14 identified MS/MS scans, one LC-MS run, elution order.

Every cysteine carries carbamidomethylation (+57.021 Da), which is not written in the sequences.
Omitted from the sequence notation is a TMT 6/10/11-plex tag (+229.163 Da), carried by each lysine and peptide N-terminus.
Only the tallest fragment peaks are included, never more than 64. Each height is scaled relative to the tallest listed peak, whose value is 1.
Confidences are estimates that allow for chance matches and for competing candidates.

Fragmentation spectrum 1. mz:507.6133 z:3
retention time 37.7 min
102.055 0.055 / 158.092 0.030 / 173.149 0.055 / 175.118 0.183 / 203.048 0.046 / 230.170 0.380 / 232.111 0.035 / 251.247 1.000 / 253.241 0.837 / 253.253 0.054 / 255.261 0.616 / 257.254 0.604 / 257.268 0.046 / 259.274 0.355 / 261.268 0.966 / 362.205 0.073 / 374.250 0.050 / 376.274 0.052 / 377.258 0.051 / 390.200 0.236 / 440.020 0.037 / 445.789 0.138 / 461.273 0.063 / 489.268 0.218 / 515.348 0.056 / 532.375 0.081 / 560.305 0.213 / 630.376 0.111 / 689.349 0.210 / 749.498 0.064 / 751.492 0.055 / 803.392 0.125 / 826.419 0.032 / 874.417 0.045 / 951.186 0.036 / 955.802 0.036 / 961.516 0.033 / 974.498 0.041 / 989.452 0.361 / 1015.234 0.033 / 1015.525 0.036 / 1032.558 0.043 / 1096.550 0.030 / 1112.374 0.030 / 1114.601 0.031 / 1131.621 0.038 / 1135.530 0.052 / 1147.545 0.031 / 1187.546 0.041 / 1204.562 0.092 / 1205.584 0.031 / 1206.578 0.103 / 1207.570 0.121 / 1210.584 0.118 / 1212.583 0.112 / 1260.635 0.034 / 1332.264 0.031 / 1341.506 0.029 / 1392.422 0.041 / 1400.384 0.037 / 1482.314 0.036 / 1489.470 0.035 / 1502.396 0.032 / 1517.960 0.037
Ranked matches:
#1 CVAENADKR (prob. 99%)
Peak labels:
102.055,immonium E
158.092,y(1)-NH3
175.118,y(1)
230.170,cleaved tag
362.205,a(1)
390.200,b(1)
461.273,a(2)
489.268,b(2)
515.348,y(2)-NH3
532.375,y(2)
560.305,b(3)
630.376,y(3)-NH3
689.349,b(4)
803.392,b(5)
874.417,b(6)
961.516,y(6)
989.452,b(7)
1015.525,y(7)-NH3
1032.558,y(7)
1114.601,y(8)-NH3
1131.621,y(8)

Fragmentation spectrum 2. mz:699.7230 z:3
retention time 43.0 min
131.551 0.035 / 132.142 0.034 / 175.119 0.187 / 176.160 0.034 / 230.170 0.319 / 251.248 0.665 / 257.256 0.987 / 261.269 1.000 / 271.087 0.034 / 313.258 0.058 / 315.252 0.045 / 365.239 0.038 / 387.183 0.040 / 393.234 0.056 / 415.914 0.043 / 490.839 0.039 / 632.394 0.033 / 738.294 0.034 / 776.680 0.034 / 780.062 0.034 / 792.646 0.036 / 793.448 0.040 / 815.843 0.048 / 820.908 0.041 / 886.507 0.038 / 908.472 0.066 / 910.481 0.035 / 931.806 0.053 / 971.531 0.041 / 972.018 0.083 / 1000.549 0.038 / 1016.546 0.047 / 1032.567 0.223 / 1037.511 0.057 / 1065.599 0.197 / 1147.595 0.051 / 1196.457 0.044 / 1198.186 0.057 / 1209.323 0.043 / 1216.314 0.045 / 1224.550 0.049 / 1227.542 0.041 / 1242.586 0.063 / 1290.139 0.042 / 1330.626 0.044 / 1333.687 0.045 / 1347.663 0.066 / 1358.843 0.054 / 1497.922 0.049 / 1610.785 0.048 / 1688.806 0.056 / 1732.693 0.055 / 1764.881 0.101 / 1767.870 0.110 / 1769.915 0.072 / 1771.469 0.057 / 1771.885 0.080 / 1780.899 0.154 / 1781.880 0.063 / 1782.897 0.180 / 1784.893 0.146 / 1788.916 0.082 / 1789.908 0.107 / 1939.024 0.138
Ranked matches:
#1 YKAEDEQQKDR (prob. 90%)
Peak labels:
175.119,y(1)
230.170,cleaved tag
365.239,a(1)
393.234,b(1)
1032.567,y(6)
1065.599,b(5)
1147.595,y(7)
1347.663,y(9)

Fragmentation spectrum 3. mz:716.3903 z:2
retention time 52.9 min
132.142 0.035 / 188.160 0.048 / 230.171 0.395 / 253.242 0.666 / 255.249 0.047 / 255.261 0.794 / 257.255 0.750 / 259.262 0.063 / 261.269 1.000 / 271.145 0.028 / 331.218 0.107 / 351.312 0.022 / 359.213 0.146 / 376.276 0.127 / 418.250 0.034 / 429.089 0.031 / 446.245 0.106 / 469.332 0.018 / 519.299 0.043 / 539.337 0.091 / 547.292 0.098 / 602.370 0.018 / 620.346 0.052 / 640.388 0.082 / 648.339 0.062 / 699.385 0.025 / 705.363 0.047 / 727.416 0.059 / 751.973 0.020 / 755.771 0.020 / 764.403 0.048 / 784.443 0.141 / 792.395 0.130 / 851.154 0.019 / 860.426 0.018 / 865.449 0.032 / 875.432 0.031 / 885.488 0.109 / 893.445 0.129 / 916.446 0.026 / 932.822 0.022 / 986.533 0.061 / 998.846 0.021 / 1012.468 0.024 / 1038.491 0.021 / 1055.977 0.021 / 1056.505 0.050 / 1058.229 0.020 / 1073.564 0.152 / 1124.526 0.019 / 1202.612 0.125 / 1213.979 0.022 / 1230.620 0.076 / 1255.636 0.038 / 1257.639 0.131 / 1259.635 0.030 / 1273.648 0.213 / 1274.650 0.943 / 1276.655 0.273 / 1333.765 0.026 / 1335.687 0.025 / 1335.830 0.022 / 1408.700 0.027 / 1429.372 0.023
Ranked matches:
#1 ESTTGSTYK (prob. 99%)
Peak labels:
230.171,cleaved tag
331.218,a(1)
359.213,b(1)
376.276,y(1)
418.250,a(2)
446.245,b(2)
519.299,a(3)
539.337,y(2)
547.292,b(3)
620.346,a(4)
640.388,y(3)
648.339,b(4)
705.363,b(5)
727.416,y(4)
764.403,a(6)
784.443,y(5)
792.395,b(6)
865.449,a(7)
875.432,b(7)-H2O
885.488,y(6)
893.445,b(7)
986.533,y(7)
1038.491,b(8)-H2O
1056.505,b(8)
1073.564,y(8)

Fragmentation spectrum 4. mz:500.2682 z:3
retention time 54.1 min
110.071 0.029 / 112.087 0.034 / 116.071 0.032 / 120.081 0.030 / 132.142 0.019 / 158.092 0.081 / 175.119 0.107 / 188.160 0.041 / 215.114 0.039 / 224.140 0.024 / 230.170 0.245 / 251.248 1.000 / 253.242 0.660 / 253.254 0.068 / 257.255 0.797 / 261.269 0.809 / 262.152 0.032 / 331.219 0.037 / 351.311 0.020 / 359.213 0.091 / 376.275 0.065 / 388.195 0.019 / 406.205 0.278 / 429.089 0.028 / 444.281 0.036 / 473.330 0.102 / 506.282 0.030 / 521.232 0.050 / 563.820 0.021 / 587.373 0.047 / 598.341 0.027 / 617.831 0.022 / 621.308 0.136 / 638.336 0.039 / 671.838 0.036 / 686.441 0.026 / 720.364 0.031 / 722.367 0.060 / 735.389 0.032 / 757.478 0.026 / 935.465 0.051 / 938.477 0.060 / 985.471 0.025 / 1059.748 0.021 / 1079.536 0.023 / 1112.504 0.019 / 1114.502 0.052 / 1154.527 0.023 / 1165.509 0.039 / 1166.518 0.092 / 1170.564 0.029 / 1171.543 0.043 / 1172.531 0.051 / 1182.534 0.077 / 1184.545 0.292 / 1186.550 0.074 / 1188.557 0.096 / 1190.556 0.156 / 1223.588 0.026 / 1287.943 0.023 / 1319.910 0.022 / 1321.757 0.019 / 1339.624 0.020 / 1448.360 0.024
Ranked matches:
#1 EFDKDSSGR (prob. 90%)
Peak labels:
112.087,immonium R-NH3
120.081,immonium F
158.092,y(1)-NH3
175.119,y(1)
215.114,y(2)-NH3
230.170,cleaved tag
331.219,a(1)
359.213,b(1)
388.195,y(4)-H2O
406.205,y(4)
506.282,b(2)
521.232,y(5)
621.308,b(3)

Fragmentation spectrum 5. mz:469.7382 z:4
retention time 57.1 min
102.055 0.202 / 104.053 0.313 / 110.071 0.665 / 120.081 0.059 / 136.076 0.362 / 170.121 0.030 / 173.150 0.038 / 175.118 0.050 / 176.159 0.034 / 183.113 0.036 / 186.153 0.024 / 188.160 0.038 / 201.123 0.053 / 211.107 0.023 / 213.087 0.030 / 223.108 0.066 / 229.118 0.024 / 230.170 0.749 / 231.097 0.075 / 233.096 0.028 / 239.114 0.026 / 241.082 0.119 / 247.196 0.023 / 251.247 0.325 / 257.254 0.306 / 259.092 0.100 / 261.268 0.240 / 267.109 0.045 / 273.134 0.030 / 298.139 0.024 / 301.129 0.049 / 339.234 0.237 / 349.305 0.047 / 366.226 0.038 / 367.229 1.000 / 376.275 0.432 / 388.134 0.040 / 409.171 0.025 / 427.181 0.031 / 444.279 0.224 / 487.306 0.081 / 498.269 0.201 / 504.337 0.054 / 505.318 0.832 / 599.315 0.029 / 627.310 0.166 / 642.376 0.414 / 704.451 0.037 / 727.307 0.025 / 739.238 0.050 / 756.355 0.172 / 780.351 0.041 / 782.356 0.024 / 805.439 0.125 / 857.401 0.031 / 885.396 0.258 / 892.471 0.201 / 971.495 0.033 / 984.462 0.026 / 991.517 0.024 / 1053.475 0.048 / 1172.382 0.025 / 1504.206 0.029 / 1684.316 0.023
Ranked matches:
#1 HMEEEVSYHEK (prob. 99%)
Peak labels:
102.055,immonium E
104.053,immonium M
110.071,immonium H
136.076,immonium Y
201.123,int(EV-CO)
211.107,int(EV-H2O)
229.118,int(EV)
230.170,cleaved tag
231.097,int(EE-CO)
239.114,int(HE-CO)
241.082,int(EE-H2O)
259.092,int(EE)
267.109,int(HE)
273.134,int(YH-CO)
301.129,int(YH)
339.234,a(1)
367.229,b(1)
376.275,y(1)
388.134,int(EEE)
487.306,y(2)-H2O
498.269,b(2)
505.318,y(2)
599.315,a(3)
627.310,b(3)
642.376,y(3)
756.355,b(4)
805.439,y(4)
857.401,a(5)
885.396,b(5)
892.471,y(5)
984.462,b(6)

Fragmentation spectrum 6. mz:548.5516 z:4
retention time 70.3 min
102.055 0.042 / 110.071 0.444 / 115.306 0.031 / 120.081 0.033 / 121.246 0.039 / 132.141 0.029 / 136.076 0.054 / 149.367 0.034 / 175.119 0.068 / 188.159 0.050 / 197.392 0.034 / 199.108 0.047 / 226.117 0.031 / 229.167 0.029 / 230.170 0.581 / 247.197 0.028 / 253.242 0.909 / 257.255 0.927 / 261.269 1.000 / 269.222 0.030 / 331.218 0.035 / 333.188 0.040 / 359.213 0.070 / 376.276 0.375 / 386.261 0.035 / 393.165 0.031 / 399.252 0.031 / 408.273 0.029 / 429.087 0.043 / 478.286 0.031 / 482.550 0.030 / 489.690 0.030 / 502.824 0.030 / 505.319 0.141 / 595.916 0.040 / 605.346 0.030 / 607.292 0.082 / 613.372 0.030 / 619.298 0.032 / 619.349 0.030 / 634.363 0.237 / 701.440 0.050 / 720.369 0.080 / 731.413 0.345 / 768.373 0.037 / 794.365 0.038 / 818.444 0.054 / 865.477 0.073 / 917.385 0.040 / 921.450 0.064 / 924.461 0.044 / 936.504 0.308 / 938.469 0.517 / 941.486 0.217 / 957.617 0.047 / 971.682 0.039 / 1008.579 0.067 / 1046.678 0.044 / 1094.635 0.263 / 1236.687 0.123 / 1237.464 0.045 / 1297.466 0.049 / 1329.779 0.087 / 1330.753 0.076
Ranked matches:
#1 KYEEIDHSPEEK (prob. 99%)
Peak labels:
102.055,immonium E
110.071,immonium H
136.076,immonium Y
230.170,cleaved tag
376.276,y(1)
505.319,y(2)
634.363,y(3)
731.413,y(4)
794.365,y(11)-NH3(2+)
818.444,y(5)
938.469,y(6)-NH3
1008.579,b(4)
1236.687,b(6)

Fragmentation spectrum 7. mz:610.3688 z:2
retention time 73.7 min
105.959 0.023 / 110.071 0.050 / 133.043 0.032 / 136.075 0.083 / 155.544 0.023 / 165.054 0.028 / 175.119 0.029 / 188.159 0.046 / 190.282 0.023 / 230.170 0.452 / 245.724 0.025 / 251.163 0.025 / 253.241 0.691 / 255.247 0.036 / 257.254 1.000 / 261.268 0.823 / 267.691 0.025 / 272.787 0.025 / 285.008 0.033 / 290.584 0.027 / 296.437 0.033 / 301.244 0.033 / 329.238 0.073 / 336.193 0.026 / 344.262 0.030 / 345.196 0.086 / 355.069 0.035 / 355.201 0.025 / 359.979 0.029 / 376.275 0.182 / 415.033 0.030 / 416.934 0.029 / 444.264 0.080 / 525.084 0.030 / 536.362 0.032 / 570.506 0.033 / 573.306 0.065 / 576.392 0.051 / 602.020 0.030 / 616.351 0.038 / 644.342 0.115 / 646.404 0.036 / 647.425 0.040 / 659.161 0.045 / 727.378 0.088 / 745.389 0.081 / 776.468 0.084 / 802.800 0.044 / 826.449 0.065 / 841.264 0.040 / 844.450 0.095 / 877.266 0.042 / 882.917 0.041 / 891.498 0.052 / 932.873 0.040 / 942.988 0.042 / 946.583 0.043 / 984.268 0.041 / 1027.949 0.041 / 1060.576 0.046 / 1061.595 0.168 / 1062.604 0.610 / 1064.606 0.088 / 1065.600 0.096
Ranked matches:
#1 VDEATVK (prob. 99%)
Peak labels:
230.170,cleaved tag
301.244,a(1)
329.238,b(1)
376.275,y(1)
444.264,b(2)
573.306,b(3)
576.392,y(3)
616.351,a(4)
644.342,b(4)
647.425,y(4)
727.378,b(5)-H2O
745.389,b(5)
776.468,y(5)
826.449,b(6)-H2O
844.450,b(6)
891.498,y(6)

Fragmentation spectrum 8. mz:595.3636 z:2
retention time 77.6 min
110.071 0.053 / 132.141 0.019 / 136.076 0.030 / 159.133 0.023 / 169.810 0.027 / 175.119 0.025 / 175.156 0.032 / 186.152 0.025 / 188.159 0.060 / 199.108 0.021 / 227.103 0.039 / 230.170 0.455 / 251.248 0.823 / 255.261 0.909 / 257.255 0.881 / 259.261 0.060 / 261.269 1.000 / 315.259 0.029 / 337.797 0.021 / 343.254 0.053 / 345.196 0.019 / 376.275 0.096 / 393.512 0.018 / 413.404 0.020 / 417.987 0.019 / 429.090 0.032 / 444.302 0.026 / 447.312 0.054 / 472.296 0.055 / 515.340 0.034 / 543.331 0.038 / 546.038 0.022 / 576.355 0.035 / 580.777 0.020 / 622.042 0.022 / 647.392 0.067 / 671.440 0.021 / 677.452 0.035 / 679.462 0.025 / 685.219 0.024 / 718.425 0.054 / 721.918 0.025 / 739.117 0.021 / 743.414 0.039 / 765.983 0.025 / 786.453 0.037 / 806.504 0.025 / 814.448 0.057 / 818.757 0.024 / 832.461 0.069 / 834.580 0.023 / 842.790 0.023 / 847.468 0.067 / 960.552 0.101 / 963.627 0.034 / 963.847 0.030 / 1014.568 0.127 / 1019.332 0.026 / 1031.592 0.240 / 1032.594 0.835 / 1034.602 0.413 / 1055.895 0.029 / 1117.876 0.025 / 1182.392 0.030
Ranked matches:
#1 LEAAEAK (prob. 90%)
Peak labels:
230.170,cleaved tag
315.259,a(1)
343.254,b(1)
376.275,y(1)
444.302,a(2)
447.312,y(2)
472.296,b(2)
515.340,a(3)
543.331,b(3)
576.355,y(3)
647.392,y(4)
718.425,y(5)
743.414,b(5)
786.453,a(6)
814.448,b(6)
847.468,y(6)

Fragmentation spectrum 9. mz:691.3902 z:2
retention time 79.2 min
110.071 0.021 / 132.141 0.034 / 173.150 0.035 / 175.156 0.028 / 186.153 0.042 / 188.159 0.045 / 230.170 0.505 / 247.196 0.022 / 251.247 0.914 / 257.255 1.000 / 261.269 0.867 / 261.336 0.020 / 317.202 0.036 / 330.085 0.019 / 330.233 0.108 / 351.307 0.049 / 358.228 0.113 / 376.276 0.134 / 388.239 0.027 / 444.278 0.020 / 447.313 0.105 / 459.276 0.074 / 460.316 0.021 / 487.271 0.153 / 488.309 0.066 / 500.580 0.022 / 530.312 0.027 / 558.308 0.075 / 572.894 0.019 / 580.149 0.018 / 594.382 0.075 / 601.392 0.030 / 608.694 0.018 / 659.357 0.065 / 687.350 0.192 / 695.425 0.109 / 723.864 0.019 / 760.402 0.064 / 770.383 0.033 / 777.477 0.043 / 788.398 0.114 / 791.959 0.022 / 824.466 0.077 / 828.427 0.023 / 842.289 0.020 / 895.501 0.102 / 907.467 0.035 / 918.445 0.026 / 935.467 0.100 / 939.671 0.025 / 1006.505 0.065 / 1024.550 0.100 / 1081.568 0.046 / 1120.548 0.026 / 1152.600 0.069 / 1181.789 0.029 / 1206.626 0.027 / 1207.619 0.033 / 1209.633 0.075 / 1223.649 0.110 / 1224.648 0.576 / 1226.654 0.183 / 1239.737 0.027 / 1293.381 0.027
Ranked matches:
#1 QEAETFAK (prob. 99%)
Peak labels:
230.170,cleaved tag
330.233,a(1)
358.228,b(1)
376.276,y(1)
447.313,y(2)
459.276,a(2)
487.271,b(2)
530.312,a(3)
558.308,b(3)
594.382,y(3)
659.357,a(4)
687.350,b(4)
695.425,y(4)
760.402,a(5)
770.383,b(5)-H2O
788.398,b(5)
824.466,y(5)
895.501,y(6)
907.467,a(6)
918.445,b(6)-NH3
935.467,b(6)
1006.505,b(7)
1024.550,y(7)

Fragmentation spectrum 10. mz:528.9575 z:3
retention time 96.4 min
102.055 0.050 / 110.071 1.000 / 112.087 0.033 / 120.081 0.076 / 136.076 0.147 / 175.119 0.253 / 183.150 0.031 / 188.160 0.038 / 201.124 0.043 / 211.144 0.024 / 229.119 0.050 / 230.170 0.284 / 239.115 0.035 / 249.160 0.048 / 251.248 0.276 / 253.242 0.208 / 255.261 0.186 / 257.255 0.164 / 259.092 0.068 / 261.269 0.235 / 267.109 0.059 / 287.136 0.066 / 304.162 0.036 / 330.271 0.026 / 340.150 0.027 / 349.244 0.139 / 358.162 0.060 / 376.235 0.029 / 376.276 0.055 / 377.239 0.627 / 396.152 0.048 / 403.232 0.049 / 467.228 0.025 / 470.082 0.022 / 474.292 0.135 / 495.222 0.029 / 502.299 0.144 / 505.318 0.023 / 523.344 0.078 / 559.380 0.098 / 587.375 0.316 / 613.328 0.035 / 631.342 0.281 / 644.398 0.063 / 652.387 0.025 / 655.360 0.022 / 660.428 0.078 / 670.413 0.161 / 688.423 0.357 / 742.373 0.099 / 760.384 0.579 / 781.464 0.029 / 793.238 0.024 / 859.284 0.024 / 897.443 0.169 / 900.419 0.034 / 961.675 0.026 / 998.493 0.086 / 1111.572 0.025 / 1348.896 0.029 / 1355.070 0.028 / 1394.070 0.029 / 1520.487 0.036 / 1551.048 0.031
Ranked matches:
#1 FPLTHEEVVER (prob. 99%)
Peak labels:
102.055,immonium E
110.071,immonium H
112.087,immonium R-NH3
120.081,immonium F
175.119,y(1)
183.150,int(PL-CO)
201.124,int(EV-CO)
211.144,int(PL)
229.119,int(EV)
230.170,cleaved tag
239.115,int(TH)
259.092,int(EE)
267.109,int(HE)
287.136,y(2)-NH3
304.162,y(2)
340.150,int(EEV-H2O)
349.244,a(1)
358.162,int(EEV)
377.239,b(1)
396.152,int(HEE)
403.232,y(3)
474.292,b(2)
495.222,int(HEEV)
502.299,y(4)
559.380,a(3)
587.375,b(3)
613.328,y(5)-H2O
631.342,y(5)
660.428,a(4)
670.413,b(4)-H2O
688.423,b(4)
742.373,y(6)-H2O
760.384,y(6)
897.443,y(7)
998.493,y(8)
1111.572,y(9)

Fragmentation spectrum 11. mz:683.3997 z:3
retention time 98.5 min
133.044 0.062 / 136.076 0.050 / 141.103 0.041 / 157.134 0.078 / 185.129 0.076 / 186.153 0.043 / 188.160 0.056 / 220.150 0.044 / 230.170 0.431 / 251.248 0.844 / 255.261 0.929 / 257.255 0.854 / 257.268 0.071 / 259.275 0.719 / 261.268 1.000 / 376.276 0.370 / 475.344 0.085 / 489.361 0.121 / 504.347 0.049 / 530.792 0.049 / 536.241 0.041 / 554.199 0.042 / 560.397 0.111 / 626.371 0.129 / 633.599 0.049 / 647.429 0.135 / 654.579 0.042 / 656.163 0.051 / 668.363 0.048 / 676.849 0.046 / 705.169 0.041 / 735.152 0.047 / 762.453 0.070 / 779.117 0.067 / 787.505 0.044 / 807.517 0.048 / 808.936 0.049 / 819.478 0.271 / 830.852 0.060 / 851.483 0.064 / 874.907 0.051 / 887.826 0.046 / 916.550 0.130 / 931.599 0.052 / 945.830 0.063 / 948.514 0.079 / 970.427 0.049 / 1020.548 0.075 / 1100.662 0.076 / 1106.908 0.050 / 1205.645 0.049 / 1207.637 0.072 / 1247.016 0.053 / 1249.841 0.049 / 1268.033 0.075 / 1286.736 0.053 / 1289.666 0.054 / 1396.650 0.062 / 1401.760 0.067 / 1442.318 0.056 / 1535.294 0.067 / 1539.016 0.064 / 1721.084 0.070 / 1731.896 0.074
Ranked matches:
#1 KAEELAEGDSALK (prob. 99%)
Peak labels:
230.170,cleaved tag
376.276,y(1)
489.361,y(2)
560.397,y(3)
647.429,y(4)
762.453,y(5)
787.505,b(3)
819.478,y(6)
916.550,b(4)
948.514,y(7)
1100.662,b(6)
1286.736,b(8)
1401.760,b(9)

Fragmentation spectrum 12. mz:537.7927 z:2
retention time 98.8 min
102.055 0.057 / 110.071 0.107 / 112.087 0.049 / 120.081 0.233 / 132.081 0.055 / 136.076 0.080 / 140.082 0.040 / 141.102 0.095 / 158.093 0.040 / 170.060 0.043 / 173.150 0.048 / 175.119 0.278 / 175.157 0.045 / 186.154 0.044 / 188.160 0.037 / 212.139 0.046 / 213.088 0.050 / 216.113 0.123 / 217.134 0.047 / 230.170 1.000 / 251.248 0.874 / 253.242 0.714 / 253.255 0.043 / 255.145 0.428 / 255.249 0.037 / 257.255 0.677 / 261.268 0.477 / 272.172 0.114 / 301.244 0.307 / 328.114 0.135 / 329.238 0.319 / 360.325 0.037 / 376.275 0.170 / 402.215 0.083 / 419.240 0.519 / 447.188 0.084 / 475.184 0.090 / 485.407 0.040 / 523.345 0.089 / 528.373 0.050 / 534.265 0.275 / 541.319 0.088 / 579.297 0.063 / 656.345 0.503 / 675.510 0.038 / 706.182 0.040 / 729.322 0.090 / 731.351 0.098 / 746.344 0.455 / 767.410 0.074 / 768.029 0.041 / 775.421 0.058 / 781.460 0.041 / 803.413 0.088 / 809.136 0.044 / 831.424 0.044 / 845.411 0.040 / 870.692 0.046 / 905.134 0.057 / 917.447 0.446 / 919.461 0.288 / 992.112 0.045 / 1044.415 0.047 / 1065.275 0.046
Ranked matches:
#1 VPDDFPR (prob. 98%)
Peak labels:
112.087,immonium R-NH3
120.081,immonium F
158.093,y(1)-NH3
175.119,y(1)
230.170,cleaved tag
255.145,y(2)-NH3
272.172,y(2)
301.244,a(1)
328.114,int(PDD)
329.238,b(1)
402.215,y(3)-NH3
419.240,y(3)
475.184,int(PDDF)
534.265,y(4)
541.319,b(3)
656.345,b(4)
729.322,y(6)-NH3
746.344,y(6)
775.421,a(5)
803.413,b(5)

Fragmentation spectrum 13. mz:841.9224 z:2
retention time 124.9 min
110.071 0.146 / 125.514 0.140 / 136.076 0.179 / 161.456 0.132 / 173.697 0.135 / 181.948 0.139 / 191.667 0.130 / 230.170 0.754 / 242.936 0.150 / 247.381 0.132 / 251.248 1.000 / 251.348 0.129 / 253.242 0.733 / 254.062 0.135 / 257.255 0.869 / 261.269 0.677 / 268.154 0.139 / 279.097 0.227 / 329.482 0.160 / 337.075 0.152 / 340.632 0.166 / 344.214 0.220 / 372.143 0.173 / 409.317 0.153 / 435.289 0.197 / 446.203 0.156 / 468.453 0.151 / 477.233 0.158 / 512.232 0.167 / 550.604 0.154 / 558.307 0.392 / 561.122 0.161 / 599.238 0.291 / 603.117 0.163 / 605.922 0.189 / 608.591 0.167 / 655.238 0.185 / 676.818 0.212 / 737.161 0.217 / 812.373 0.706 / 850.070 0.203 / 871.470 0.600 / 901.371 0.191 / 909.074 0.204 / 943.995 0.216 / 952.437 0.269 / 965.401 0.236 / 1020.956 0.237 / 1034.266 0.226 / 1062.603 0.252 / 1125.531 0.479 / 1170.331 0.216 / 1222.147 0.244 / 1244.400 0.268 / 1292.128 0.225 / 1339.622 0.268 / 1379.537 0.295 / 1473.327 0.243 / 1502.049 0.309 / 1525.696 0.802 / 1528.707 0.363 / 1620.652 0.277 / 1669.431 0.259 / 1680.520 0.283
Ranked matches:
#1 NVDVVDYVCQSR (prob. 90%)
Peak labels:
136.076,immonium Y
230.170,cleaved tag
344.214,b(1)
558.307,b(3)
812.373,y(6)
871.470,b(6)
1125.531,y(9)
1339.622,y(11)

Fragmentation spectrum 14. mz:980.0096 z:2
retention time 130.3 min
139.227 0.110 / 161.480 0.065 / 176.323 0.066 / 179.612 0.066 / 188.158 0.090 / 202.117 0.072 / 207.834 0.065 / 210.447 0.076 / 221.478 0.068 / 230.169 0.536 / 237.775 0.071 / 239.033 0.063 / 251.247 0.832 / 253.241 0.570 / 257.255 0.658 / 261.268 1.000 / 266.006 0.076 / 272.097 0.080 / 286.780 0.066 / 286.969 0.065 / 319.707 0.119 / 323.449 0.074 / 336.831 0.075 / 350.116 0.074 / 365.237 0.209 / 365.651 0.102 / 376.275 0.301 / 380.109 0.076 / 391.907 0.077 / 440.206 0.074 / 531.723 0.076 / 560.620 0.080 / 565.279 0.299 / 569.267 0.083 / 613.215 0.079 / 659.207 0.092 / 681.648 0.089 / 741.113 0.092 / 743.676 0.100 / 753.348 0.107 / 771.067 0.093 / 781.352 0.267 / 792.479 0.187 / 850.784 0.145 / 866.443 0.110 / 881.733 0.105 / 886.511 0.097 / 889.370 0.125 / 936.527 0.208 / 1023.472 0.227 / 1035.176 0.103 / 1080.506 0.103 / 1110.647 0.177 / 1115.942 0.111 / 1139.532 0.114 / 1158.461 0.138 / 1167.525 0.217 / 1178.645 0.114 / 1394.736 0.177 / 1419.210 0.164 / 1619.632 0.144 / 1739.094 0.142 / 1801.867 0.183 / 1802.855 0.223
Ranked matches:
#1 YGDSEIEGSPFTAK (prob. 90%)
Peak labels:
230.169,cleaved tag
365.237,a(1)
376.275,y(1)
565.279,b(3)
781.352,b(5)
792.479,y(5)
936.527,y(7)
1023.472,b(7)
1080.506,b(8)
1139.532,a(9)
1167.525,b(9)
1178.645,y(9)
1394.736,y(11)

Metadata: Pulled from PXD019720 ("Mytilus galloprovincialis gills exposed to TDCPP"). Biological source: Mytilus galloprovincialis. Sample details: run type: fraction series; material: gills; mixed conditions: control, solvent control (acetone) and TDCPP 10 µg/L at 7 and 28 days; extract: high pH reversed-phase peptide fraction; fraction: fraction 3. Protein digestion was performed with trypsin. What were the spectra measured on? LTQ Orbitrap Elite.